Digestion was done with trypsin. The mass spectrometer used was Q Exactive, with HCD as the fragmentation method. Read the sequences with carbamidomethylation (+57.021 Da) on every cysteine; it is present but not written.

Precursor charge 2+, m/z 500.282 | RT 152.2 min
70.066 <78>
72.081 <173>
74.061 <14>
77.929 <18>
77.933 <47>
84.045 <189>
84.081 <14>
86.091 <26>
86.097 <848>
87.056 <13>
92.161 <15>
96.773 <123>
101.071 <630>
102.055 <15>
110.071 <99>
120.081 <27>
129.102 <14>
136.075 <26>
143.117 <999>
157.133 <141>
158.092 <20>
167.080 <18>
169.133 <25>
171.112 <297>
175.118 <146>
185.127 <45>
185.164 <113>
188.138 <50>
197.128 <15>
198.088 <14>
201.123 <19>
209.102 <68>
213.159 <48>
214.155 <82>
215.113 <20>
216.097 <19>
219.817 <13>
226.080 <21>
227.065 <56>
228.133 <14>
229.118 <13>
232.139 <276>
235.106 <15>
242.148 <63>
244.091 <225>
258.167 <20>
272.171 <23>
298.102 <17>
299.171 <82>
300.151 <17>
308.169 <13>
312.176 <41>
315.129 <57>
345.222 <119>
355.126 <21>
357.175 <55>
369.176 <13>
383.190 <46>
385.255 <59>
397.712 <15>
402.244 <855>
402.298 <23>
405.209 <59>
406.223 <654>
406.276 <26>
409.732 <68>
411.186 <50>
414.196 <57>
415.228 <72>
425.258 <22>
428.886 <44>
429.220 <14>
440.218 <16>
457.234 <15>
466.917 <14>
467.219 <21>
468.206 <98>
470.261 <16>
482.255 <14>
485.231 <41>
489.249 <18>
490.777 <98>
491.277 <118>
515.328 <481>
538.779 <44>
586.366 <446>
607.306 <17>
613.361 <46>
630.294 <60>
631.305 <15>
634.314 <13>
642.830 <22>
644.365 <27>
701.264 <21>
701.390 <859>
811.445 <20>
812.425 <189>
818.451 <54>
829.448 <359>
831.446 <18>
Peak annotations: 143.117 -> a2 | 701.390 -> y7 | 402.244 -> y4 | 86.097 -> immonium L/I | 406.223 -> y8-H2O(2+) | 101.071 -> immonium Q | 515.328 -> y5 | 586.366 -> y6 | 829.448 -> y8 | 171.112 -> b2 | 232.139 -> y2 | 244.091 -> int. QD | 84.045 -> immonium Q-NH3 | 812.425 -> y8-NH3 | 175.118 -> y1 | 157.133 -> int. AL-CO | 345.222 -> y3 | 491.277 -> prec-H2O(2+) | 468.206 -> b5-NH3 | 299.171 -> b3 | 214.155 -> int. LQ-CO | 415.228 -> y8(2+) | 242.148 -> int. LQ | 315.129 -> int. QDA | 414.196 -> b4 | 357.175 -> int. LQD | 185.127 -> int. AL | 485.231 -> b5 | 467.219 -> b5-H2O | 215.113 -> y2-NH3 | 811.445 -> y8-H2O | 158.092 -> y1-NH3 | 258.167 -> y5(2+) | 216.097 -> int. QD-CO | 300.151 -> int. DAL | 228.133 -> int. GLG
Suggested sequence: GLQDALGLGR
Confidence in the match: 99%
Modified residues: none
Formula: C42H74N14O14
Intensity explained: 79%
Bond coverage: 8 of 9
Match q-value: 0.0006
Precursor neutral mass: 998.549 Da